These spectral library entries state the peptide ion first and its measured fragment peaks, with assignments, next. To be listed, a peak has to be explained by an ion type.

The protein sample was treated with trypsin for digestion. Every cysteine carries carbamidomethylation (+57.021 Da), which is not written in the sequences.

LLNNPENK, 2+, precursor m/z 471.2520
* 715.3359 [100] <y6>
* 199.1755 [35] <a2>
* 487.2478 [35] <y4>
* 227.1714 [17] <b2>
* 828.4229 [16] <y7>
* 86.0973 [11] <imm L/I>
* 601.2917 [10] <y5>
* 102.0531 [10] <imm E>
* 261.1512 [6] <y2>
* 698.3015 [5] <y6-NH3>
* 455.2609 [4] <b4>
* 341.1450 [4] <internal-NPE>
* 469.2405 [3] <y4-H2O>
* 795.3908 [3] <b7>
* 147.1091 [2] <y1>
* 341.2146 [2] <b3>
* 84.0450 [2] <imm E-H2O>
Reliability: near certain, 99%